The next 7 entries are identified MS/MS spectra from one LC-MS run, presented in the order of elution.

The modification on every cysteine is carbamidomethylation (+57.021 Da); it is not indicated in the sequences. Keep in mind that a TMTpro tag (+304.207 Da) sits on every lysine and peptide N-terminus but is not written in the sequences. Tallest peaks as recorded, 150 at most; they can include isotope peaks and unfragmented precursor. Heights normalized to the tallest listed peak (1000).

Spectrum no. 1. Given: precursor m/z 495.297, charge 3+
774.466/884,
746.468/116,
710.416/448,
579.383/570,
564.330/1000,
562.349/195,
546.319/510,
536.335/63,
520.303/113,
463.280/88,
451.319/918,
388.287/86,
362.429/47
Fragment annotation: 451.319 [y1], 579.383 [y2], 710.416 [y3], 463.280 [b2], 564.330 [b3], 774.466 [b5], 562.349 [y2-NH3], 546.319 [b3-H2O], 536.335 [a3], 746.468 [a5]
Proposed sequence: GTTPLMQK
Confidence: 99%
Modifications: only the fixed ones | Molecular formula: C53[13C]14H116N12[15N]4O18S | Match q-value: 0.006 | Species: Homo sapiens | Order not shown by the fragments: G1-T2, P4-L5

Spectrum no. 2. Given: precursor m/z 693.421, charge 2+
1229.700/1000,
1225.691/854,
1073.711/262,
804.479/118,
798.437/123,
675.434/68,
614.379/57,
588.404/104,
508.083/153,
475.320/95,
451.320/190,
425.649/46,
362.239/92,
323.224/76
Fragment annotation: 451.320 [y1], 798.437 [y4], 362.239 [b1], 475.320 [b2], 588.404 [b3], 675.434 [b4], 804.479 [b5]
Proposed sequence: GLLSEMK
Confidence: 99%
Modifications: only the fixed ones | Molecular formula: C49[13C]14H110N10[15N]4O17S | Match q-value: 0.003 | Species: Homo sapiens | Order not shown by the fragments: none

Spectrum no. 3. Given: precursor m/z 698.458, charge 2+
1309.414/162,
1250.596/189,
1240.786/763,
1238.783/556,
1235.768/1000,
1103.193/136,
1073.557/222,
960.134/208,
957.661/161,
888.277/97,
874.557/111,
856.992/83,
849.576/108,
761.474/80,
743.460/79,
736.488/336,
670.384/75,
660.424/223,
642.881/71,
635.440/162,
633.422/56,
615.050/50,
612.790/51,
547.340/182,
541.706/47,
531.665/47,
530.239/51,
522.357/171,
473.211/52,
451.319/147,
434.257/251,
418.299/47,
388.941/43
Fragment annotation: 451.319 [y1], 522.357 [y2], 635.440 [y3], 736.488 [y4], 849.576 [y5], 434.257 [b1], 547.340 [b2], 660.424 [b3], 761.474 [b4], 874.557 [b5], 743.460 [b4-H2O]
Proposed sequence: ELITLAK
Confidence: 99%
Modifications: only the fixed ones | Molecular formula: C52[13C]14H116N10[15N]4O17 | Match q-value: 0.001 | Species: Homo sapiens | Order not shown by the fragments: none

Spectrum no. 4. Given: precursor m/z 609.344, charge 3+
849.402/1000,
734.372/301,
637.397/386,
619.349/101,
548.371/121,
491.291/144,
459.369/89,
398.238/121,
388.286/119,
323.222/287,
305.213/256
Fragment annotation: 637.397 [y2], 491.291 [b1], 619.349 [b2], 734.372 [b3], 849.402 [b4], 305.213 [intact tag]
Proposed sequence: WQDDLARWK
Confidence: 99%
Modifications: only the fixed ones | Molecular formula: C72[13C]14H130N18[15N]4O21 | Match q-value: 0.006 | Species: Homo sapiens | Order not shown by the fragments: L5-R7, W8-K9

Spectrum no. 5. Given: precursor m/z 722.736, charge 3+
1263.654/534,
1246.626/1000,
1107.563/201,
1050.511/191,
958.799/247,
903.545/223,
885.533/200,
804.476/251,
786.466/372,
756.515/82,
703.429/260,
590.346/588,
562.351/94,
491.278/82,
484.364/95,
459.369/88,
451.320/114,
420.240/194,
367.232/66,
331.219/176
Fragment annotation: 331.219 [y2], 1263.654 [y10], 420.240 [b1], 491.278 [b2], 590.346 [b3], 703.429 [b4], 804.476 [b5], 903.545 [b6], 1050.511 [y8-NH3], 1246.626 [y10-NH3], 786.466 [b5-H2O], 885.533 [b6-H2O], 562.351 [a3]
Proposed sequence: DAVITVPVFFNQAERR
Confidence: 90%
Modifications: only the fixed ones | Molecular formula: C92[13C]7H157N25[15N]2O27 | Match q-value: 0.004 | Species: Homo sapiens | Order not shown by the fragments: P7-E14

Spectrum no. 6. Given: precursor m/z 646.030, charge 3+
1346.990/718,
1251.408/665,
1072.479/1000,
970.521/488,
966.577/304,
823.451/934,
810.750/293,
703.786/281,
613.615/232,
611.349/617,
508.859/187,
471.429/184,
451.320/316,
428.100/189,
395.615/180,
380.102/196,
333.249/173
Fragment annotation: 451.320 [y1], 611.349 [y2], 823.451 [b4], 970.521 [b5]
Proposed sequence: LFEEFLELCK
Confidence: 90%
Modifications: only the fixed ones | Molecular formula: C78[13C]14H144N14[15N]4O24S | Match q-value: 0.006 | Species: Homo sapiens | Order not shown by the fragments: L1-E4, L6-L8

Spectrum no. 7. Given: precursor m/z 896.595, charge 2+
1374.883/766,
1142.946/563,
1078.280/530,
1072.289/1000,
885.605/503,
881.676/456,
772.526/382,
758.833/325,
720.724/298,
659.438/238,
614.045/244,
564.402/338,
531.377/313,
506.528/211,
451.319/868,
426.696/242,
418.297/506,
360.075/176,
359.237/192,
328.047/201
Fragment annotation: 451.319 [y1], 564.402 [y2], 1374.883 [y9], 418.297 [b1], 531.377 [b2], 659.438 [b3], 772.526 [b4], 885.605 [b5]
Proposed sequence: ILQIITELIK
Confidence: 99%
Modifications: only the fixed ones | Molecular formula: C72[13C]14H152N14[15N]4O21 | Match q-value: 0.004 | Species: Homo sapiens | Order not shown by the fragments: T6-L8

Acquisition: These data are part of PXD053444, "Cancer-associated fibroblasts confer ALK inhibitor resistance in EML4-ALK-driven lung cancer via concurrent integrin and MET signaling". The sample analysed here came from Homo sapiens. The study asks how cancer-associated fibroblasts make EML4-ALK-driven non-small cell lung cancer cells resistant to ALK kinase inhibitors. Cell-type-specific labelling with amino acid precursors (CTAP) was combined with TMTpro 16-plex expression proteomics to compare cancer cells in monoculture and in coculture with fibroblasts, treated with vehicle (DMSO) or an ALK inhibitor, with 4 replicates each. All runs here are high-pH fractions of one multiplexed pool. Proteins were proteolysed with trypsin. Acquired on Q Exactive.